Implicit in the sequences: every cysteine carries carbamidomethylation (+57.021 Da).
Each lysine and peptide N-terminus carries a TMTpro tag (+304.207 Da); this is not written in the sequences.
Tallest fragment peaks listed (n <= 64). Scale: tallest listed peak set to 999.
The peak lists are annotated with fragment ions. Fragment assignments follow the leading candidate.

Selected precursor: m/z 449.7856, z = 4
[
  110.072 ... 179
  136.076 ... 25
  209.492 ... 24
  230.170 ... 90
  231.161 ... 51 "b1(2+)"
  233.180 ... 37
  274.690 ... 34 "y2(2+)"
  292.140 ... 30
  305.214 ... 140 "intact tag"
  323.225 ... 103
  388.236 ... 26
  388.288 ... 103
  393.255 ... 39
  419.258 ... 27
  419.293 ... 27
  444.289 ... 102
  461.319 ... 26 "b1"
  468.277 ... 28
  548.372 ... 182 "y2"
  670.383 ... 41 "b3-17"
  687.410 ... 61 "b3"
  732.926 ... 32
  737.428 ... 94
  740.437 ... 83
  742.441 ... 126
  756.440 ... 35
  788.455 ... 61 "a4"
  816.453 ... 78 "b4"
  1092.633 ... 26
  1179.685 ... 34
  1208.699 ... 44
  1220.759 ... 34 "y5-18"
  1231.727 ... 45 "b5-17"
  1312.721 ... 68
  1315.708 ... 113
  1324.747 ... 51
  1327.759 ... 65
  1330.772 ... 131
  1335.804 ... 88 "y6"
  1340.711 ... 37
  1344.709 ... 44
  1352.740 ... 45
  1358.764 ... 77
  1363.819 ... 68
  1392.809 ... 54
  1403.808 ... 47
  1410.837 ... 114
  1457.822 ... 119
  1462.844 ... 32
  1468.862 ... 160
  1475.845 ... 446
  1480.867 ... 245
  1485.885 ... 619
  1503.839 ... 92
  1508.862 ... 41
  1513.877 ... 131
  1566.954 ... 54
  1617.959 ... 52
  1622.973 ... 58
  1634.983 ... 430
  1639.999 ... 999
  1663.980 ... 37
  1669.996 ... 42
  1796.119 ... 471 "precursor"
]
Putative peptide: RPEEKPK [high]
Mods: only the fixed ones | Precursor error: -0.3 ppm | Backbone bonds with an ion: 4 of 6 | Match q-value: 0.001 | Protein: Phosphodiesterase (PDE1A, A0A9F5IP06) | Neutral mass: 1795.113 Da | Order not fixed by the main ion series: P2-E3, P6-K7

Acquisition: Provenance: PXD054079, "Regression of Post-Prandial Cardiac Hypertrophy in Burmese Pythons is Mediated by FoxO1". This sample is of Python bivittatus origin. The sample: material: heart ventricle tissue; mixed: pooled feeding timepoints (TMT multiplex). The enzyme used for digestion was trypsin. Instrument | Q Exactive HF-X. Fragments with a clear isotope pattern were recalculated as singly charged ions.